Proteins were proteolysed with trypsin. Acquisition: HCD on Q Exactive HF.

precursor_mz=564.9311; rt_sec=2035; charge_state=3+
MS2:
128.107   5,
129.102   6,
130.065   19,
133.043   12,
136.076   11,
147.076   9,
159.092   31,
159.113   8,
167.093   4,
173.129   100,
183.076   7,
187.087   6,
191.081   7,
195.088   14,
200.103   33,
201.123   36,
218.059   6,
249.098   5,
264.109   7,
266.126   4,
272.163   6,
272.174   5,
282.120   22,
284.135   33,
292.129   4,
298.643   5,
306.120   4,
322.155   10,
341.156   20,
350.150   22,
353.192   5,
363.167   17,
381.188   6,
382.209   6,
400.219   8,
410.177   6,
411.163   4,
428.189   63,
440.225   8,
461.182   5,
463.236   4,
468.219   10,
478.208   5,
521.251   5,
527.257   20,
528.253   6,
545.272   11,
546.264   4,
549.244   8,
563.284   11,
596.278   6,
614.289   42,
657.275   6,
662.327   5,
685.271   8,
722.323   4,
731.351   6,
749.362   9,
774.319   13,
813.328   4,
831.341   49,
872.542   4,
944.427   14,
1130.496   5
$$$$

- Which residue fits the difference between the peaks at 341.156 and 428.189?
  Spacing 87.033 -> serine (S), residue mass 87.032.

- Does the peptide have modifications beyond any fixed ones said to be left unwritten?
  Yes - carbamidomethylation on C9.

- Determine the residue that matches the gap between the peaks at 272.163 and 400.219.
  The match is glutamine (Q): gap 128.056, residue mass 128.059.

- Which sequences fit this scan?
  SIAQYWLGC(+57.02)SVSGHQ (0.99)

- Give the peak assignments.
  133.04 (imm. C(cam)); 136.08 (imm. Y); 147.08 (y1); 159.09 (imm. W); 167.09 (int. GH-CO); 173.13 (a2); 195.09 (int. GH); 200.10 (int. AQ); 201.12 (b2); 218.06 (int. GC(+57.02)); 264.11 (int. SGH-H2O); 266.13 (y2-H2O); 272.16 (b3); 282.12 (int. SGH); 284.14 (y2); 292.13 (int. QY); 298.64 (y6-H2O^2); 322.16 (int. YW-CO); 341.16 (y3); 350.15 (int. YW); 363.17 (int. AQY); 381.19 (int. VSGH); 382.21 (b4-H2O); 400.22 (b4); 410.18 (y4-H2O); 411.16 (y4-NH3); 428.19 (y4); 463.24 (int. YWL); 478.21 (int. QYW); 527.26 (y5); 545.27 (b5-H2O); 549.24 (int. AQYW); 563.28 (b5); 596.28 (y6-H2O); 614.29 (y6); 731.35 (b6-H2O); 749.36 (b6); 774.32 (y7); 813.33 (y8-H2O); 831.34 (y8); 944.43 (y9); 1130.50 (y10)